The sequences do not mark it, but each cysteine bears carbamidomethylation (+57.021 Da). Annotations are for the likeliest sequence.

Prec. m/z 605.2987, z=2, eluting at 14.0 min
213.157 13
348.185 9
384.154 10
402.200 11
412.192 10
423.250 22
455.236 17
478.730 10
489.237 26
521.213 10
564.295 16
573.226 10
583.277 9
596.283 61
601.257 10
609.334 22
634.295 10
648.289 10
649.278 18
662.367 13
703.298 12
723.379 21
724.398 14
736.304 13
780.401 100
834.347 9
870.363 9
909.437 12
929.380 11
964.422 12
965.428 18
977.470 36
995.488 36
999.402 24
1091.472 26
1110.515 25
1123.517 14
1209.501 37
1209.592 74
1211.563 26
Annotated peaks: y4 at 609.334 | y5 +N at 723.379 | y6 +G at 780.401 | y8 +SQ at 995.488 | y9 +D at 1110.515 | b6 at 601.257 | y8-H2O at 977.470 | internal GNWY at 521.213
Candidates, best first:
  VDSQGNWYIK - 99%
Formula: C55H80N14O17 | Precursor error: +0.2 ppm | Backbone bonds with an ion: 5 of 9 | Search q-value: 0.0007 | Source protein: E3 ubiquitin-protein ligase DMA2 (DMA2, P53924) | Precursor neutral mass: 1208.583 Da | Residues the ladder does not order: S3-Q4, W7-K10

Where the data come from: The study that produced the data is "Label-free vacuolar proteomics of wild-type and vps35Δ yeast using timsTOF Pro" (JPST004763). Species of origin: Saccharomyces cerevisiae. Sample details: strain: BY4741; material: isolated vacuoles; genotype: vps35 deletion; time: stationary phase. Proteins were digested with trypsin. The peptides were measured on timsTOF Pro.